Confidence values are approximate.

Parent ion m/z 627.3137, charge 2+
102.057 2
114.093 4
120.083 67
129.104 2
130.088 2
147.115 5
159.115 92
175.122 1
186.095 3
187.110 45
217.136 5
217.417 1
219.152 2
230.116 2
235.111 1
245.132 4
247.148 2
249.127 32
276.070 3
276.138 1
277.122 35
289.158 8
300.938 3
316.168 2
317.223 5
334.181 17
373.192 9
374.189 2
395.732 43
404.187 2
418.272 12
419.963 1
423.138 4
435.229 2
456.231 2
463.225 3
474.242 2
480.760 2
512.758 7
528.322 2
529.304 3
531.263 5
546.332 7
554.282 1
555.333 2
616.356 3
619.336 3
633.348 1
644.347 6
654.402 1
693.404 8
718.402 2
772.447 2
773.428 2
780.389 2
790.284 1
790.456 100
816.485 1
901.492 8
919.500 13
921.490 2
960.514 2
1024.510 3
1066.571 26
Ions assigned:
- y1 +R, 175.122
- y5, 633.348
- y6 +M(+15.99), 780.389
- y8 +PF, 1024.510
- y8^2+, 512.758
- b3 +GAT, 230.116
- b5 +PF, 474.242
- y8-64, 960.514
- y8-64^2+, 480.760
- y9-18^2+, 554.282
- b5-18, 456.231
- imm F, 120.083
Sequence: GATPFM(+15.99)MDLVR, probability 85%
PTMs: oxidation on M6
Elemental formula: C54H88N14O16S2
Theoretical neutral mass: 1252.5944 Da
Error: +14.7 ppm
Bonds covered: 4 of 10
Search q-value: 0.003
Species: Brochothrix thermosphacta
Measured neutral mass: 1252.613 Da
Residues whose order the peaks leave open: G1-T3, P4-F5, M7-V10
Further peaks fit a co-eluting peptide: SVFEPFQTGIK [z=2] - y1 147.115, b2 187.110, y3 317.223, b3 334.181, y4 418.272, b4 463.225, y5 546.332, y6 693.404, y7 790.456, y8 919.500, y9 1066.571

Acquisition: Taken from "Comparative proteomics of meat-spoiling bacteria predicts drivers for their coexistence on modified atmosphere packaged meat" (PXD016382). Sample details: material: bacterial cells; medium: meat simulation medium; time: exponential growth phase. The protease used was trypsin. Recorded with HCD fragmentation (instrument: Q Exactive HF-X).